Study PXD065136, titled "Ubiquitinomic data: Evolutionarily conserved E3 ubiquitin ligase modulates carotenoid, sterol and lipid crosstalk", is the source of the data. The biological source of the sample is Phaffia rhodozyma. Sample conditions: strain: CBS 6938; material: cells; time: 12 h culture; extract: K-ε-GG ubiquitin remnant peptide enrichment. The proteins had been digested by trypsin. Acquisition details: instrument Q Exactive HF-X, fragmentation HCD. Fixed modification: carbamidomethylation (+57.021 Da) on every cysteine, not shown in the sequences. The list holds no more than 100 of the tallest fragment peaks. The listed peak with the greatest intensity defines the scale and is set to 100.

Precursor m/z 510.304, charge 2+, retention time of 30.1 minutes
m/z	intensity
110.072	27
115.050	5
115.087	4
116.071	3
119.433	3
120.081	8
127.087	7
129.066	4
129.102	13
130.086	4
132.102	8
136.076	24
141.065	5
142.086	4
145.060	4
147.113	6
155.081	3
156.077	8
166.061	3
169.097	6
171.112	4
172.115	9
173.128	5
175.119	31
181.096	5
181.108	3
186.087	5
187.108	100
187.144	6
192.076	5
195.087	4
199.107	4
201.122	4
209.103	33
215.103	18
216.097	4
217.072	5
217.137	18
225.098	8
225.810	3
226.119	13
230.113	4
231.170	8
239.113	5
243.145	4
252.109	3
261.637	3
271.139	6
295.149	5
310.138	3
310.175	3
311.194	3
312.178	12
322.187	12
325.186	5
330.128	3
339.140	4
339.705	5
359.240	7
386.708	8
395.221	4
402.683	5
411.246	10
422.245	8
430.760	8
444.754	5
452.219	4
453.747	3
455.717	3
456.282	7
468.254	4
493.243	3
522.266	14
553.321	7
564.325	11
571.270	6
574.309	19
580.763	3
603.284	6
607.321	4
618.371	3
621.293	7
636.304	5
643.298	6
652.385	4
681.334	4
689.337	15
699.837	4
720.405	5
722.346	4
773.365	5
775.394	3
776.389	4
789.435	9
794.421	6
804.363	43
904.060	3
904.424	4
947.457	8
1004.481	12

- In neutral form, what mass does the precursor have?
  Taking the proton mass 1.00728 off the m/z and then multiplying by 2 gives 1018.593 Da.

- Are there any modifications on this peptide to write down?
  Yes: a diglycine remnant of ubiquitin on K4.

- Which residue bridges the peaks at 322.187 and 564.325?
  A residue mass of 242.138, that of lysine (K) with a diglycine remnant of ubiquitin, matches the observed gap of 242.138.

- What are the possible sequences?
  AHIK[GG]PQVI, probability 0.99

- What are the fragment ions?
  132.10,y1
231.17,y2
456.28,y4
209.10,b2
322.19,b3
564.33,b4
789.44,b6
395.22,b6²⁺
444.75,b7²⁺
386.71,b6-NH3²⁺
181.11,a2
110.07,imm(H)
Probable co-eluting peptide: DVDDYVHR [z=2] - y1 175.12, b2 215.10, y2 312.18, b3 330.13, y3 411.25, y4 574.31, y5 689.34, y6 804.36